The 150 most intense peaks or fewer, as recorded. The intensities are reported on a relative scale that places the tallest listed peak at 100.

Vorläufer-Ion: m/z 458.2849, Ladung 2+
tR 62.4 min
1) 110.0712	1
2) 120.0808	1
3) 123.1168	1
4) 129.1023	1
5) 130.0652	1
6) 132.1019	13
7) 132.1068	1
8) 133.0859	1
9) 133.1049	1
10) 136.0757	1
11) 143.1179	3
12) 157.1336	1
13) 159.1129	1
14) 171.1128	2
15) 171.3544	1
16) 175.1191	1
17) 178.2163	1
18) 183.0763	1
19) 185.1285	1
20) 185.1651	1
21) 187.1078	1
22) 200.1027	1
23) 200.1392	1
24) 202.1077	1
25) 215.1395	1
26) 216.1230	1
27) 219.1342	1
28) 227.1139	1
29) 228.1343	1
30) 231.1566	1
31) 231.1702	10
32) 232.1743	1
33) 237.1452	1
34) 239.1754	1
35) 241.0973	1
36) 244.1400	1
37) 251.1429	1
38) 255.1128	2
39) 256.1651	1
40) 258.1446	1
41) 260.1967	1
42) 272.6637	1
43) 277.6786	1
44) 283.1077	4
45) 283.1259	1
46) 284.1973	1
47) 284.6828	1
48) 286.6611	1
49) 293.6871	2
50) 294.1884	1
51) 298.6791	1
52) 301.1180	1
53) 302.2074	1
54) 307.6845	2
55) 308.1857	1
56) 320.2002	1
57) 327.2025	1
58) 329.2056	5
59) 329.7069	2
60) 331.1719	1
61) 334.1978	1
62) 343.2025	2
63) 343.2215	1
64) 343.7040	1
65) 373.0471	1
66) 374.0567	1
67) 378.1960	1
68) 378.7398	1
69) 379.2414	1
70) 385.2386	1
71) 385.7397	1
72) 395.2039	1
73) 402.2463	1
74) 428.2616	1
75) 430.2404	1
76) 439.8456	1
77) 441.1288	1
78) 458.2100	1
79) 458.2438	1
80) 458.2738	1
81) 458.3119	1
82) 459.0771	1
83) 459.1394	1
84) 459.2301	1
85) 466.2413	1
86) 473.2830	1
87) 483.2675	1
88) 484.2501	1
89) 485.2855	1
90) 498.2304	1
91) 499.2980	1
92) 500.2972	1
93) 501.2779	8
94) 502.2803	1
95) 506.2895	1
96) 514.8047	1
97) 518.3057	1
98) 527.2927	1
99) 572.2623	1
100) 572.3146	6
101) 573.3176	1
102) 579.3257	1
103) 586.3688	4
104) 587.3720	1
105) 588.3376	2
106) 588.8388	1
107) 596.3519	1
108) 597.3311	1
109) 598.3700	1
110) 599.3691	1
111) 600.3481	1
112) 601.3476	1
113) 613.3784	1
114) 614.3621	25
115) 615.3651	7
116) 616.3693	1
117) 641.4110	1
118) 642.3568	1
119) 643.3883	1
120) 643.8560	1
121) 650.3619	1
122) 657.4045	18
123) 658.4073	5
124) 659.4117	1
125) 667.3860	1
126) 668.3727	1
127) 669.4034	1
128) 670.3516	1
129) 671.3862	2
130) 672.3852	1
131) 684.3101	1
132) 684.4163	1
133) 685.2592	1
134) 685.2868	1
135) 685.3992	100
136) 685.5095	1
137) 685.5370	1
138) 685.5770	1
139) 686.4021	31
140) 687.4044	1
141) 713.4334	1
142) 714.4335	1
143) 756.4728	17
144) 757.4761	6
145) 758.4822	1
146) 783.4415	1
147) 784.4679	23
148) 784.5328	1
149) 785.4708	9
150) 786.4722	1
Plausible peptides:
#1 SRSVALAVL	very high, 99%
PTMs: none
Molecular formula: C40H74N12O12
Monoisotopic mass: 914.5549 Da
Share of listed intensity explained: 74%
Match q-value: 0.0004
Residues the ladder does not order: S1-R2
Peaks accounted for:
mz,ion
685.3992,b7
614.3621,b6
784.4679,b8
657.4045,a7
756.4728,a8
132.1019,y1
231.1702,y2
785.4708,b8+i
501.2779,b5
615.3651,b6+i
757.4761,a8+i
658.4073,a7+i
586.3688,a6
143.1179,int VA-CO
343.2025,b7^2
171.1128,int VA
307.6845,b6^2
502.2803,b5+i
587.3720,a6+i
185.1285,int AL
473.2830,a5
232.1743,y2+i
430.2404,b4
157.1336,int AL-CO
334.1978,b7-H2O^2
343.7040,b7^2+i
308.1857,b6^2+i
244.1400,b2
786.4722,b8+2i
133.1049,y1+i
187.1078,int SV
667.3860,b7-H2O
484.2501,b5-NH3
331.1719,b3
402.2463,a4
597.3311,b6-NH3
227.1139,b2-NH3
298.6791,b6-H2O^2
159.1129,int SV-CO
758.4822,a8+2i
616.3693,b6+2i
256.1651,int ALA
302.2074,y3
596.3519,b6-H2O
668.3727,b7-NH3
659.4117,a7+2i
284.1973,y3-H2O
483.2675,b5-H2O
258.1446,int SVA
251.1429,b5^2

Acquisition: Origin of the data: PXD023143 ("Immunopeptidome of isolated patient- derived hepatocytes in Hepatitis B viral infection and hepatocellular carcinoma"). Source organism: Homo sapiens. Sample details: extract: HLA-I bound peptides (immunoprecipitation). No protease was used to prepare these peptides. The peptide ions were fragmented by HCD; the mass spectrometer was Orbitrap Fusion Lumos.